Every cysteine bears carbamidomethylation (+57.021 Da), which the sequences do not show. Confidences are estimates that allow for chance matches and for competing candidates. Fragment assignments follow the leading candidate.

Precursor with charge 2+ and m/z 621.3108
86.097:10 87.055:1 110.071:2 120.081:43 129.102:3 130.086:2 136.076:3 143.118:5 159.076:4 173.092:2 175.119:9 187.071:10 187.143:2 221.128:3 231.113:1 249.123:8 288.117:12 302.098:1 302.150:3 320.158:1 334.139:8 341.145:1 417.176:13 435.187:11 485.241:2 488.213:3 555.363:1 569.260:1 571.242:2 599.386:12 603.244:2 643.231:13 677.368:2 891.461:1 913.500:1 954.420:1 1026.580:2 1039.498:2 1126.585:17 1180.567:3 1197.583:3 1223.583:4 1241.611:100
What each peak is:
86.097  Imm-L/I
120.081  Imm-F
159.076  a2+
173.092  TA internal
175.119  y1+
187.071  b2+
221.128  FT-CO internal
231.113  FT-H2O internal
249.123  FT internal
302.150  AFT-H2O internal
320.158  AFT internal
334.139  b3+
417.176  b4-H2O+
435.187  b4+
488.213  b5-H2O+
599.386  y5+
643.231  b6+
891.461  y8-NH3+
954.420  b9+
1126.585  y10+
1241.611  parent+
Peptide: DAFTADPTLLR + a sodium ion in place of a proton (+21.982 Da) (site open) (0.90)

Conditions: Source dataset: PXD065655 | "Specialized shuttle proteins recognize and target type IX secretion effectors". Sample organism: Flavobacterium johnsoniae. Recorded for this sample: strain: CJ1827 (streptomycin-resistant derivative of ATCC 17061); material: cell lysate; medium: Casitone Yeast Extract (CYE); extract: anti-GFP co-immunoprecipitation after DSSO cross-linking. The proteins underwent trypsin digestion. The experiment used Q Exactive Plus as its mass spectrometer. The peak lists were processed by MaxQuant, which moves fragments of known charge to their 1+ m/z.